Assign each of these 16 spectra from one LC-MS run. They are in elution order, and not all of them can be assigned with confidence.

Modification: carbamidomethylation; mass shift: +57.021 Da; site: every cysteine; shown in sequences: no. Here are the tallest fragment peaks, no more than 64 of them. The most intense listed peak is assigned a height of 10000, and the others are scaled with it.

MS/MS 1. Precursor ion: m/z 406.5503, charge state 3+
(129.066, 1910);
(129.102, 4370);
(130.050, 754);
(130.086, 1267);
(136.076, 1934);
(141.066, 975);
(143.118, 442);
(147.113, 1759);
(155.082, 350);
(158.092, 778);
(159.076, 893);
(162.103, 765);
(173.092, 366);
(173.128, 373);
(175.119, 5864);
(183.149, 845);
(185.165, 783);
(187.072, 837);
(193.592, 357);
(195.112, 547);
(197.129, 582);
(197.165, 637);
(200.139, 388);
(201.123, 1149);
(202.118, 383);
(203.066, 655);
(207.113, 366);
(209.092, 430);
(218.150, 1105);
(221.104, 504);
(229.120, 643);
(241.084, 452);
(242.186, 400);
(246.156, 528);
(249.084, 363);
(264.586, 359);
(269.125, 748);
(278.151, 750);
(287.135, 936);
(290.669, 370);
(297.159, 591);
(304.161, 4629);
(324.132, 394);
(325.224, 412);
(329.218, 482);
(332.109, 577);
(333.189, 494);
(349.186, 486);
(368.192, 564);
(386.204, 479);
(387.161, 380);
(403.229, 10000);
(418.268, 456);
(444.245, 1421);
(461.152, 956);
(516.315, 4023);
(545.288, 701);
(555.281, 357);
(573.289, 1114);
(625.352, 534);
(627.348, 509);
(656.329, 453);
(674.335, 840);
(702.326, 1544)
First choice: KISDEEIVER
Posterior probability: 99%
Not ruled out: none in contention
Elemental formula: C51H88N14O20; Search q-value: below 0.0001; From protein: Fused 3-hydroxybutyryl-CoA epimerase and delta(3)-cis-delta(2)-trans-enoyl-CoA isomerase and enoyl-CoA hydratase 3-hydroxyacyl-CoA dehydrogenase (fadB, Q1LM92); Protein's organism: Cupriavidus metallidurans
What each peak is: y1 175.119 | y2 304.161 | y3 403.229 | y3(2+) 202.118 | y4 516.315 | b2 242.186 | b3 329.218 | b4 444.245 | b5 573.289 | b6 702.326 | y1-NH3 158.092 | y2-NH3 287.135 | y3-NH3 386.204 | y5-H2O 627.348 | b5-H2O 555.281 | a5 545.288 | a6 674.335 | internal IS-CO 173.128 | internal IS 201.123 | internal SD 203.066 | internal VE 229.120 | internal SDE 332.109 | internal SDEE 461.152

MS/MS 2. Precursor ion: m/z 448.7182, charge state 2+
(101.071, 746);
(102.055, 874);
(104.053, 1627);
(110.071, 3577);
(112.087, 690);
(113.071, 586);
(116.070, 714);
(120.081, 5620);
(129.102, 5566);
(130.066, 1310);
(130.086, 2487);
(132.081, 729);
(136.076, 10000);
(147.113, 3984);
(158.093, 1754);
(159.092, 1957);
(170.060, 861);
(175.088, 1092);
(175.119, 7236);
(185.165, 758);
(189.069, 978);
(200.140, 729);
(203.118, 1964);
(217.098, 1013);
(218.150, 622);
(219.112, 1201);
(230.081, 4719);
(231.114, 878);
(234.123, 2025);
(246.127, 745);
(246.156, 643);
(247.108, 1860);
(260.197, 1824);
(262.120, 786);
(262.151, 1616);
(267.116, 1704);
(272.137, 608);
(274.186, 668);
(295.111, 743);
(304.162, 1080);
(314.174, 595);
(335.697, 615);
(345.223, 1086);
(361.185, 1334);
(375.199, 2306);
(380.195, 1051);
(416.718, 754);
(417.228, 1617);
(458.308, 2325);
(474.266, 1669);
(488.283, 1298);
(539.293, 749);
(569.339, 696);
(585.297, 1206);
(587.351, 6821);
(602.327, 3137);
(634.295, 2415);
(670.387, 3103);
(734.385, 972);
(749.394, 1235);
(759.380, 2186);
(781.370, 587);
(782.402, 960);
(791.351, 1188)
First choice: M(+15.99)FNIAER
Posterior probability: 99%
Not ruled out: none in contention
Elemental formula: C38H61N11O12S; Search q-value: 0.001; From protein: Citrate synthase (prpC, Q1LN07); Protein's organism: Cupriavidus metallidurans
What each peak is: y1 175.119 | y2 304.162 | y3 375.199 | y4 488.283 | y5 602.327 | y6 749.394 | b2 295.111 | y1-NH3 158.093 | y5-NH3 585.297 | b2-CH4SO 231.114 | a2 267.116 | prec-CH4SO(2+) 416.718 | internal IAE 314.174 | Imm-E 102.055 | Imm-M 104.053 | Imm-R-NH3 112.087 | Imm-F 120.081

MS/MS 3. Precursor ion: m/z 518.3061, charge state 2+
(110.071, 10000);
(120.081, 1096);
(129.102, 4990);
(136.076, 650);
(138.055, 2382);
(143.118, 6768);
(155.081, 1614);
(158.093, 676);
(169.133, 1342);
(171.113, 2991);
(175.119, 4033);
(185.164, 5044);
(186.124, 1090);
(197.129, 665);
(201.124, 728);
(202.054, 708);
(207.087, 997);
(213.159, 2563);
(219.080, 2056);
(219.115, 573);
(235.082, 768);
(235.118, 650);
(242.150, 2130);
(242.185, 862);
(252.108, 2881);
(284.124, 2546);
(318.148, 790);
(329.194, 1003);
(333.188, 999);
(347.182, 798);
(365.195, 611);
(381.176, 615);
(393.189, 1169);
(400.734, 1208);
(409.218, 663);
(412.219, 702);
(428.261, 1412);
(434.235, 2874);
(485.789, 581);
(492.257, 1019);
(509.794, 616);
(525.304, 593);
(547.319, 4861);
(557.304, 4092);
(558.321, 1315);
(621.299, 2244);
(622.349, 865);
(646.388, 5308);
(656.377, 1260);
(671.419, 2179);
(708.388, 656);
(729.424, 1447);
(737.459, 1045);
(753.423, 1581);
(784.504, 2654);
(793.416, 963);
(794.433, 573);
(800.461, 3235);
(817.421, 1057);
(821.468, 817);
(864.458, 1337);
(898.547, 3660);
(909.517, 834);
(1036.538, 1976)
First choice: HNILQALAR
Posterior probability: 99%
Not ruled out: none in contention
Elemental formula: C45H78N16O12; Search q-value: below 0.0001; From protein: 4-hydroxy-tetrahydrodipicolinate reductase (Rmet_3210, Q1LIE4); Protein's organism: Cupriavidus metallidurans
What each peak is: y1 175.119 | y6 671.419 | y7 784.504 | y8 898.547 | b2 252.108 | b3 365.195 | y1-NH3 158.093 | b2-NH3 235.082 | b3-H2O 347.182 | prec-NH3(2+) 509.794 | Imm-H 110.071
Another precursor seems to contribute: IVLKPGEPVEVAM(+15.99)R, 3+, precursor 518.63. Ions: b2 213.159 | y3 393.189 | y4 492.257 | y5 621.299 | b7 737.459 | y7 817.421

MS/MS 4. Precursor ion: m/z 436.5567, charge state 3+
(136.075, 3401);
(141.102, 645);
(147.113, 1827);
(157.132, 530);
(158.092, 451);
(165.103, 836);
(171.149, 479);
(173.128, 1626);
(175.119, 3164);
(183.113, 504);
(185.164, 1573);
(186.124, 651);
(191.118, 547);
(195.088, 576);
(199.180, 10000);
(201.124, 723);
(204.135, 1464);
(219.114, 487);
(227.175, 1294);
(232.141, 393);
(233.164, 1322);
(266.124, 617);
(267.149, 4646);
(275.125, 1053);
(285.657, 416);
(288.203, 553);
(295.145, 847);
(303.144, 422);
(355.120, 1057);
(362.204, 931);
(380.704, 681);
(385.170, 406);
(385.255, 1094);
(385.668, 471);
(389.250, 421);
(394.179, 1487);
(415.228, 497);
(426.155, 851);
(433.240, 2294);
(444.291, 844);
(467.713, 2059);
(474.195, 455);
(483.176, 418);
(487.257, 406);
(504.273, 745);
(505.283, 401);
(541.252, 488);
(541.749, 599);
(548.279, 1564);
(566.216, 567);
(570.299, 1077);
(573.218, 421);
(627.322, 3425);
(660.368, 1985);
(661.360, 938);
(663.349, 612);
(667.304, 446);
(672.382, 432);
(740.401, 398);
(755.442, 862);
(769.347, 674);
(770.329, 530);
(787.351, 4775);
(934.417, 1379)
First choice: LIFFCGHAGTGK
Posterior probability: 99%
Not ruled out: none in contention
Elemental formula: C60H90N16O15S; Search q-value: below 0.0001; From protein: ATP-ase (Rmet_2638, Q1LK11); Protein's organism: Cupriavidus metallidurans
What each peak is: y1 147.113 | y2 204.135 | y4 362.204 | y5 433.240 | y6 570.299 | y6(2+) 285.657 | y7 627.322 | y8 787.351 | y8(2+) 394.179 | y9 934.417 | y9(2+) 467.713 | y10(2+) 541.252 | b2 227.175 | y2-H2O 186.124 | y5-H2O 415.228 | y8-H2O 769.347 | y8-NH3 770.329 | y8-H2O(2+) 385.170 | y8-NH3(2+) 385.668 | a2 199.180 | internal GH 195.088 | internal GHA 266.124 | internal FF-CO 267.149 | internal FF 295.145 | internal CGH 355.120 | internal CGHA 426.155 | y10(2+) 13C 541.749

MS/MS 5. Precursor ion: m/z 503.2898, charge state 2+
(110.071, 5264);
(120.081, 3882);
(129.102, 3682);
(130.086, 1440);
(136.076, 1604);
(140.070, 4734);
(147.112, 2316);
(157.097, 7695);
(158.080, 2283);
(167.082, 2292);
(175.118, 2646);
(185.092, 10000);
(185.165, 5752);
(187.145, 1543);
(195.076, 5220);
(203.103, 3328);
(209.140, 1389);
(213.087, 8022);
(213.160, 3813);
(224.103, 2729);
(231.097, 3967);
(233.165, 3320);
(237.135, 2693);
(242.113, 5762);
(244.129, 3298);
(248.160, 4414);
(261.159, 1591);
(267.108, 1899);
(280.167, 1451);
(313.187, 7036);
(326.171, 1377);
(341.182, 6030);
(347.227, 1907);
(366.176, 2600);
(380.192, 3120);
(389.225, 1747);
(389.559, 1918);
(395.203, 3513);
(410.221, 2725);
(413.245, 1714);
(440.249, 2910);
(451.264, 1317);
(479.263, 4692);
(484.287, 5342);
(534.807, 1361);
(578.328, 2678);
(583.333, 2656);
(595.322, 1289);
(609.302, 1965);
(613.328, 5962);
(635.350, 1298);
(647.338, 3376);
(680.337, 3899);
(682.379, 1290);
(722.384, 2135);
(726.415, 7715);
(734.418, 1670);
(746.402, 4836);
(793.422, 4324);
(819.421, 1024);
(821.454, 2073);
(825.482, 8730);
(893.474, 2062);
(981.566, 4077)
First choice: VLIAVDGYR
Posterior probability: 90%
Not ruled out: none in contention
Elemental formula: C46H76N12O13; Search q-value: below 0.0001; From protein: Acetoacetyl-CoA synthetase (acsA, Q1LJV4); Protein's organism: Cupriavidus metallidurans
What each peak is: y1 175.118 | y3 395.203 | y5 609.302 | y6 680.337 | y7 793.422 | b2 213.160 | a2 185.165 | Imm-Y 136.076

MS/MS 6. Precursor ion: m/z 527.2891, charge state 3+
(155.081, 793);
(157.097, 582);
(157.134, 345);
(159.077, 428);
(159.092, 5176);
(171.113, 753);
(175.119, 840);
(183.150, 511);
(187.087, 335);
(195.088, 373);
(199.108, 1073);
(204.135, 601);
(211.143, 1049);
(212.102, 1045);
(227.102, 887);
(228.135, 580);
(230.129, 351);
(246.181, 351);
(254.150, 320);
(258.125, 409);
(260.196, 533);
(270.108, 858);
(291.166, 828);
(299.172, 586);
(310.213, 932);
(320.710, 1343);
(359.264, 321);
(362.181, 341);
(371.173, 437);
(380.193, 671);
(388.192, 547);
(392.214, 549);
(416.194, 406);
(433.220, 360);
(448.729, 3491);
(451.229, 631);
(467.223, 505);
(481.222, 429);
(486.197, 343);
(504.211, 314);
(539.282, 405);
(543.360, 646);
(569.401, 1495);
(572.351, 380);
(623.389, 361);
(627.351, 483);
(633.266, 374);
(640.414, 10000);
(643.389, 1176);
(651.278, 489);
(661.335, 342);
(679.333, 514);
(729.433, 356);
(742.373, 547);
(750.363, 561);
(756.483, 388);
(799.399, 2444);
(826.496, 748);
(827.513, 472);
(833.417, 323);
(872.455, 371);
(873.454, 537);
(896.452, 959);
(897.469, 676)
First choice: ELHAIDATCPLVIK
Posterior probability: 90%
Not ruled out: none in contention
Elemental formula: C70H118N18O21S; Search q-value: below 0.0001; From protein: 4-hydroxy-3-methylbut-2-enyl diphosphate reductase (ispH, Q1LFP0); Protein's organism: Cupriavidus metallidurans
What each peak is: y2 260.196 | y3 359.264 | y5 569.401 | y6 729.433 | b3 380.193 | b4 451.229 | b6 679.333 | b3-H2O 362.181 | b4-H2O 433.220 | b6-H2O 661.335 | b8-H2O 833.417
Another precursor seems to contribute: GVPGDFSFVK, 2+, precursor 526.77. Ions: b2 157.097 | y2 246.181 | b3 254.150 | y5 627.351 | y6 742.373 | y7 799.399 | y8 896.452

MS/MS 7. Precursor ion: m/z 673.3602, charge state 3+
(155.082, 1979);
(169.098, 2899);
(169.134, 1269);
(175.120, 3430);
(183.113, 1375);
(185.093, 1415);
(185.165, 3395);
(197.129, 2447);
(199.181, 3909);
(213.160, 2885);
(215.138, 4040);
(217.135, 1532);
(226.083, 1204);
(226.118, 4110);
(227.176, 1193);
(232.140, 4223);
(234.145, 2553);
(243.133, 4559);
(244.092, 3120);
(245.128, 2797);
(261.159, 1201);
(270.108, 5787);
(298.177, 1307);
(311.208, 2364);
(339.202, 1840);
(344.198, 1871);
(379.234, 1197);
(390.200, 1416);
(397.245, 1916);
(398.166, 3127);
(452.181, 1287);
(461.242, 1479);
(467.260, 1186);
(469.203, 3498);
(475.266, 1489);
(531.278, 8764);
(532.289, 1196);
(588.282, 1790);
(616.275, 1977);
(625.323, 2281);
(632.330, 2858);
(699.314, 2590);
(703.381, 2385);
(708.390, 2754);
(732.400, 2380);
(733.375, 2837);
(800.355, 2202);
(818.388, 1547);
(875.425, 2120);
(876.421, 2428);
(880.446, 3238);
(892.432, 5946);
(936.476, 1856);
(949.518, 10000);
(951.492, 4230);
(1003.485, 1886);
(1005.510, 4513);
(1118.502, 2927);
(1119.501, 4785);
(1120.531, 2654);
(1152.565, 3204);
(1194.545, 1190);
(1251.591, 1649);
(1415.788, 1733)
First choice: LESSSVPAGLQPGLHVVDGR
Posterior probability: 90%
Not ruled out: none in contention
Elemental formula: C87H144N26O29; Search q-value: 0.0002; From protein: Formyltransferase (Rmet_4591, Q1LEH3); Protein's organism: Cupriavidus metallidurans
What each peak is: y1 175.120 | y2 232.140 | y9 949.518 | y9(2+) 475.266 | y14 1415.788 | y14(2+) 708.390 | b2 243.133 | a2 215.138

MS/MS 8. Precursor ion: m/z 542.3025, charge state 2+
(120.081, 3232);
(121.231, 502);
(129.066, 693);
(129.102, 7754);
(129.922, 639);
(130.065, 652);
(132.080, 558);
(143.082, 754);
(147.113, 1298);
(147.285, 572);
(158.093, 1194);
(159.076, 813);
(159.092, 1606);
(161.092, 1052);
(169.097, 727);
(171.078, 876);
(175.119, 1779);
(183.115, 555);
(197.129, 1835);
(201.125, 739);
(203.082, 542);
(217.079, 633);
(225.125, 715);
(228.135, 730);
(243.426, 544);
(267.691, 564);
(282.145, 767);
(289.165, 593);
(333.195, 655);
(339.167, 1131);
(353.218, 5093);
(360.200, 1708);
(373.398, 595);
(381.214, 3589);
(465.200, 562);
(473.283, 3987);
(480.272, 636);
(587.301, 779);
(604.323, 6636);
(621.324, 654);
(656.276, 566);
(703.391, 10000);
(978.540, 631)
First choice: (-17.03)-QIGVVMLANR
Posterior probability: 99%
Not ruled out: none in contention
Elemental formula: C47H82N14O13S; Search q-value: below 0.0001; From protein: Beta-lactamase (ampC, Q1LMH1); Protein's organism: Cupriavidus metallidurans
What each peak is: y1 175.119 | y2 289.165 | y3 360.200 | y4 473.283 | y5 604.323 | y6 703.391 | b2 225.125 | b3 282.145 | b4 381.214 | y1-NH3 158.093 | y5-NH3 587.301 | a2 197.129 | a4 353.218

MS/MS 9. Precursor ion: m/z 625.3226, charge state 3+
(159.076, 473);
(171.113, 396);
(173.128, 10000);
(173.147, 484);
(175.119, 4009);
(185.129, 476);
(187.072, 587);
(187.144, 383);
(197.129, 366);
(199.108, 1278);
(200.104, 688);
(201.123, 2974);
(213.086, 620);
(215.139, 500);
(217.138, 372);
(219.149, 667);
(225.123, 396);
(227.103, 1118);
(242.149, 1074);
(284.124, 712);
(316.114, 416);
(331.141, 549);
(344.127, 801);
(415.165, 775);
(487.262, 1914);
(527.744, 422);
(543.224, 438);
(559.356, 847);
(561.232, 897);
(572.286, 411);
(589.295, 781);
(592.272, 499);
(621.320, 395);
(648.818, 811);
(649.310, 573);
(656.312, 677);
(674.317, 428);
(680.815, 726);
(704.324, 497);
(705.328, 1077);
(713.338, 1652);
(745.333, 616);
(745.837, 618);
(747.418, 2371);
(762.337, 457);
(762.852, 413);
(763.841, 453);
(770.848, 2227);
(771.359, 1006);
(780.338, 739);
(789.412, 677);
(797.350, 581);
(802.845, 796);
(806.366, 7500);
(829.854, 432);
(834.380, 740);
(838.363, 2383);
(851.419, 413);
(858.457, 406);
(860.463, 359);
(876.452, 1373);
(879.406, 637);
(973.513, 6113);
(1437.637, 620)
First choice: ETMAQLQVPEGMSIIAR
Posterior probability: 90%
Not ruled out: none in contention
Elemental formula: C79H136N22O26S2; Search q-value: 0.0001; From protein: Ribonuclease E (rne, Q1LKK9); Protein's organism: Cupriavidus metallidurans
What each peak is: y1 175.119 | y5 559.356 | y7 747.418 | y9 973.513 | y9(2+) 487.262 | b5 561.232 | b6 674.317 | y8-H2O 858.457 | b2-H2O 213.086 | b3-H2O 344.127 | b4-H2O 415.165 | b5-H2O 543.224 | b6-H2O 656.312 | internal PEG 284.124 | internal MAQ 331.141

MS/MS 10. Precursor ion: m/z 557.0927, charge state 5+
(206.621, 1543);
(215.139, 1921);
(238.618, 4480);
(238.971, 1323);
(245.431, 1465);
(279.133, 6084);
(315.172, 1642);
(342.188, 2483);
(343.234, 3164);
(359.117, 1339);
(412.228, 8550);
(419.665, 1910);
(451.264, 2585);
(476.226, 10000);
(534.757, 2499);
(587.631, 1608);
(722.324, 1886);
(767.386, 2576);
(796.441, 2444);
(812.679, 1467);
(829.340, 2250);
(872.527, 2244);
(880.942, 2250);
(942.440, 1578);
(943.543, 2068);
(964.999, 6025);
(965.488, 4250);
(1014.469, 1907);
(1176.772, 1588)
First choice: FREHILPDQIHM(+15.99)LNVSFLVPGM(+15.99)R
Posterior probability: 60%
Not ruled out: none in contention
What each peak is: y4 476.226 | y4(2+) 238.618 | b5(2+) 342.188 | b6 796.441 | b12(2+) 767.386 | b14(2+) 880.942 | b14(3+) 587.631 | y4-CH4SO 412.228 | b16-H2O(2+) 964.999 | b16-NH3(2+) 965.488

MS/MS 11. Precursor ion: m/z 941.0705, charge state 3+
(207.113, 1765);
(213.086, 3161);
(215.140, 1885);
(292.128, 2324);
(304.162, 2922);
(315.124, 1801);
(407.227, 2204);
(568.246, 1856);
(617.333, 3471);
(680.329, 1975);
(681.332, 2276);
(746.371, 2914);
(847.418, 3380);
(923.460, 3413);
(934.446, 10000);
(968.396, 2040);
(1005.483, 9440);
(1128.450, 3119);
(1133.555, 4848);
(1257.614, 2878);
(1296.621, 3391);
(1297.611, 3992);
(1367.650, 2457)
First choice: FADTSM(+15.99)EAVCYYAYQASTELAEER
Posterior probability: 90%
Not ruled out: none in contention
Elemental formula: C121H177N29O45S2; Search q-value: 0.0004; From protein: Ribonucleoside-diphosphate reductase (nrdA, Q1LIR6); Protein's organism: Cupriavidus metallidurans
What each peak is: y2 304.162 | y5 617.333 | y6 746.371 | y7 847.418 | y8 934.446 | y9 1005.483 | y10 1133.555 | y11 1296.621 | y12 1367.650 | b9 968.396 | b10 1128.450 | internal YQ 292.128

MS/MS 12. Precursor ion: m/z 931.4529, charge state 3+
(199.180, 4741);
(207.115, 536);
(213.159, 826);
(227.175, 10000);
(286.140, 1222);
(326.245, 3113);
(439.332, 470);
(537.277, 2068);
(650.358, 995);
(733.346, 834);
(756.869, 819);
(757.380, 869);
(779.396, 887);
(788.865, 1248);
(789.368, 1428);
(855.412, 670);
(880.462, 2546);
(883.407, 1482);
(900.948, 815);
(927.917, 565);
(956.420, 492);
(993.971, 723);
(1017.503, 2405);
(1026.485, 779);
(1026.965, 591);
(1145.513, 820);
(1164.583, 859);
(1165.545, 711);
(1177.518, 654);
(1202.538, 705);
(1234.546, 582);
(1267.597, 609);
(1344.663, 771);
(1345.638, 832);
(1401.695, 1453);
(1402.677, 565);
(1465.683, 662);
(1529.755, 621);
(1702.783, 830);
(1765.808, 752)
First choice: LLVLGDMGEVGDQGPM(+15.99)FHTEIGAYAR
Posterior probability: 90%
Not ruled out: none in contention
Elemental formula: C122H190N32O39S2; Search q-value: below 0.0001; From protein: UDP-N-acetylmuramoyl-tripeptide--D-alanyl-D-alanine ligase (murF, Q1LIM2); Protein's organism: Cupriavidus metallidurans
What each peak is: y5 537.277 | y6 650.358 | y7 779.396 | y8 880.462 | y9 1017.503 | y10 1164.583 | y13 1465.683 | y13(2+) 733.346 | y16 1765.808 | y16(2+) 883.407 | y22(2+) 1177.518 | b2 227.175 | b3 326.245 | b4 439.332 | y12-CH4SO 1344.663 | y13-CH4SO 1401.695 | y14-CH4SO 1529.755 | y14-NH3(2+) 788.865 | y22-CH4SO(2+) 1145.513 | a2 199.180 | internal LV 213.159 | internal LGD 286.140 | y14-NH3(2+) 13C 789.368

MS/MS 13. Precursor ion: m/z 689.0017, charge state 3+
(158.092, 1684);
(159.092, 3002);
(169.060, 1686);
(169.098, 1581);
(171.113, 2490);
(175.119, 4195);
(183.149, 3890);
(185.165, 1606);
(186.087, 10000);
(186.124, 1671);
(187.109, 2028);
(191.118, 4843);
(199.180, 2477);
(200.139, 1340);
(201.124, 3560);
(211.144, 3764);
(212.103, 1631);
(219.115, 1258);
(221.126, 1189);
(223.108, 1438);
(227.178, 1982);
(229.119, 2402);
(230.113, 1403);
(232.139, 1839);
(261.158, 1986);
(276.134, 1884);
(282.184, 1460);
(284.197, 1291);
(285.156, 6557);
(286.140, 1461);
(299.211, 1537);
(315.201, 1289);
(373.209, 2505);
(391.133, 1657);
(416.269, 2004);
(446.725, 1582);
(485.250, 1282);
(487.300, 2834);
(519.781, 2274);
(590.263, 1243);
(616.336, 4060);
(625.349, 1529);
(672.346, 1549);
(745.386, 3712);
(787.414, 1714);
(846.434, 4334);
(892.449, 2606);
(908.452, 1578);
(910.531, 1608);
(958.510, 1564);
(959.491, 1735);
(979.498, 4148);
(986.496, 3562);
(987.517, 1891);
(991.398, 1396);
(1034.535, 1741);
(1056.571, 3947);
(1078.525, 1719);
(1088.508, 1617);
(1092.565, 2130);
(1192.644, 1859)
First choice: DGMSLGEFTAPLTEEAALGR
Posterior probability: 90%
Not ruled out: none in contention
Elemental formula: C88H141N23O32S; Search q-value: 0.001; From protein: Glycine dehydrogenase (decarboxylating) (gcvP, Q1LHM2); Protein's organism: Cupriavidus metallidurans
What each peak is: y1 175.119 | y2 232.139 | y4 416.269 | y5 487.300 | y6 616.336 | y7 745.386 | y8 846.434 | y10 1056.571 | b4 391.133 | y1-NH3 158.092 | y10-H2O(2+) 519.781 | internal APL 282.184

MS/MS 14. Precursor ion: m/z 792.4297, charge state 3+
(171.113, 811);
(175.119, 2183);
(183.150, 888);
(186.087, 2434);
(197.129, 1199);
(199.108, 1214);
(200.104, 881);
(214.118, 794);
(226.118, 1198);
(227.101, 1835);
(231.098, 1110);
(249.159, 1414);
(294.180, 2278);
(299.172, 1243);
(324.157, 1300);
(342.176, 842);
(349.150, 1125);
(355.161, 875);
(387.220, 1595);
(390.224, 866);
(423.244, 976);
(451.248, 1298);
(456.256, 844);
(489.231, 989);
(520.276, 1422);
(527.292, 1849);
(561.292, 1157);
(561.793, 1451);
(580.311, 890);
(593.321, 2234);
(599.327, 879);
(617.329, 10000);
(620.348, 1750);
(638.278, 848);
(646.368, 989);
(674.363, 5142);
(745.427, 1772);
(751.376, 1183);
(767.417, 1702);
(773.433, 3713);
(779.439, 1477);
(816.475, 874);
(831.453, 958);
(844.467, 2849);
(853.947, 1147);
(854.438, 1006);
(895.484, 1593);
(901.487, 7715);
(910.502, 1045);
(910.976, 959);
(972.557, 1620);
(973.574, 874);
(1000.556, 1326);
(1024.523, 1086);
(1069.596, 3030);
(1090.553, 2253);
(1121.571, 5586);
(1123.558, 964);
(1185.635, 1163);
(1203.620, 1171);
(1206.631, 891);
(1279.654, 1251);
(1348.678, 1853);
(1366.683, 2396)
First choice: QLGQLGVTIVSGTPEQFGQFIR
Posterior probability: 90%
Not ruled out: none in contention
Elemental formula: C107H171N29O32; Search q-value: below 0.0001; From protein: Extra-cytoplasmic solute receptor protein (bug, Q1LFK6); Protein's organism: Cupriavidus metallidurans
What each peak is: y1 175.119 | y5 620.348 | y6 767.417 | y7 895.484 | y8 1024.523 | y9 1121.571 | y9(2+) 561.292 | y11 1279.654 | y12 1366.683 | b3 299.172 | y12-H2O 1348.678 | b6-NH3 580.311 | b8-H2O 779.439 | internal PEQ 355.161 | y9(2+) 13C 561.793

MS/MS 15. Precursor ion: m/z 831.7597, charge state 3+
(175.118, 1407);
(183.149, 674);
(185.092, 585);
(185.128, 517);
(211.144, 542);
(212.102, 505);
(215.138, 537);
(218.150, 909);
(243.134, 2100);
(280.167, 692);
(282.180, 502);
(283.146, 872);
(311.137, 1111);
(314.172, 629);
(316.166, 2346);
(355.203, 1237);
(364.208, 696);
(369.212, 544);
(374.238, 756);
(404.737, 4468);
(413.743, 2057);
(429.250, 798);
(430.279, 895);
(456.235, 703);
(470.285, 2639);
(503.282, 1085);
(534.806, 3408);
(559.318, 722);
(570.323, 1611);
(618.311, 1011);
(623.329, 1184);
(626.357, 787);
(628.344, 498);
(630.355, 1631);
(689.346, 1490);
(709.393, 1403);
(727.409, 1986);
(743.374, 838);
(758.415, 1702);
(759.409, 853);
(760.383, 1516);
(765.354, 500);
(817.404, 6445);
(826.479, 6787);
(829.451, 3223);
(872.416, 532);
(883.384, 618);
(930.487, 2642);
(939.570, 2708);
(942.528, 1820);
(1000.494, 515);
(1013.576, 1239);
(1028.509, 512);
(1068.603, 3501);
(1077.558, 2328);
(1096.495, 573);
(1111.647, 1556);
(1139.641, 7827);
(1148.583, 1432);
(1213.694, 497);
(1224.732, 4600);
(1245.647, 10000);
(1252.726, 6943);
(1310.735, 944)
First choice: YFACPMLNVSPSLAIAQAEAAIR
Posterior probability: 99%
Not ruled out: none in contention
Elemental formula: C111H177N29O32S2; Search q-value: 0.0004; From protein: Esterase (Rmet_3059, Q1LIU5); Protein's organism: Cupriavidus metallidurans
What each peak is: y1 175.118 | y4 430.279 | y5 559.318 | y5(2+) 280.167 | y6 630.355 | y7 758.415 | y8 829.451 | y9 942.528 | y10 1013.576 | y12 1213.694 | y13 1310.735 | b2 311.137 | b7 883.384 | b9 1096.495 | a2 283.146

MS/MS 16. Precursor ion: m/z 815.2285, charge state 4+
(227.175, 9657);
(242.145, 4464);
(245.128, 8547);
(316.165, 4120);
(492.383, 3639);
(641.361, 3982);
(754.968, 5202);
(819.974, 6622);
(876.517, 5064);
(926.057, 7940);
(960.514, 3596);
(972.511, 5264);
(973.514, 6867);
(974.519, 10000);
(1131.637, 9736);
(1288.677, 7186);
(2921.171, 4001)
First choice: EARRPLIFGQLIIMIVYLPIFALTGVEGK
Posterior probability: 60%
Not ruled out: none in contention
What each peak is: y11 1131.637 | b14(2+) 819.974 | b15(2+) 876.517 | b16(2+) 926.057

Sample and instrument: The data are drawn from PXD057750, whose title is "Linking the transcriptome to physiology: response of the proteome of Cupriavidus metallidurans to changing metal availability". Sample origin: Cupriavidus metallidurans CH34. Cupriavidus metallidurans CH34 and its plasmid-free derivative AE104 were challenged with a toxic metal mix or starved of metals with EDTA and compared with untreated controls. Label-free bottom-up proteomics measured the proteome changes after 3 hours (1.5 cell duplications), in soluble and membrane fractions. Proteolytic enzyme: trypsin. The instrument in this experiment was Orbitrap Exploris 480; ions were fragmented by HCD.